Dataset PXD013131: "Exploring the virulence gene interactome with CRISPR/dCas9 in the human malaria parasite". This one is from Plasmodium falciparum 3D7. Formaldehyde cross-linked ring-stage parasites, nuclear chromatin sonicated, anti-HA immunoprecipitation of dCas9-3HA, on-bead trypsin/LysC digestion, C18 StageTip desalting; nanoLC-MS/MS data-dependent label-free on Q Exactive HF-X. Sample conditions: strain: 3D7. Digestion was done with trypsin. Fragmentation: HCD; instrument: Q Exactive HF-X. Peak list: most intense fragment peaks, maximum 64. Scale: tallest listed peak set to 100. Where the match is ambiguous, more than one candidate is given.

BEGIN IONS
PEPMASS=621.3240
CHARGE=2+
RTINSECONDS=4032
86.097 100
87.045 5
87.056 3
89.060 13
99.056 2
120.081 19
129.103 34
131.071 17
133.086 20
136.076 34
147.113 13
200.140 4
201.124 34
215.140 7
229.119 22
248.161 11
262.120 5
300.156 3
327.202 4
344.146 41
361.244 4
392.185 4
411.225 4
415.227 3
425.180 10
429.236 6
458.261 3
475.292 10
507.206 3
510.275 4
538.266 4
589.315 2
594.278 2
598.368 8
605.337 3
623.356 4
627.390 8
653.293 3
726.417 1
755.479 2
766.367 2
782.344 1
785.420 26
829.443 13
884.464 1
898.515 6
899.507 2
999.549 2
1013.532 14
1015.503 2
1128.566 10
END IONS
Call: LDDIYFNITK, confident, 99%
Chemical formula: C58H88N12O18; Monoisotopic mass: 1240.6340 Da; Mass error: -0.4 ppm; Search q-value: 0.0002; From protein: Uncharacterized protein (PF3D7_0721100, Q8IBP0); Observed mass: 1240.633 Da
What each peak is: 147.113 (y(1) +K); 248.161 (y(2) +T); 361.244 (y(3) +I); 475.292 (y(4) +N); 785.420 (y(6) +YF); 1013.532 (y(8) +DI); 1128.566 (y(9) +D); 229.119 (b(2) +LD); 344.146 (b(3) +D); 129.103 (y(1)-H2O); 458.261 (y(4)-NH3); 201.124 (a(2)); 215.140 (int(IT)); 262.120 (int(FN)); 392.185 (int(DIY)); 425.180 (int(YFN)); 538.266 (int(IYFN)); 86.097 (immonium L/I); 87.056 (immonium N); 120.081 (immonium F); 136.076 (immonium Y)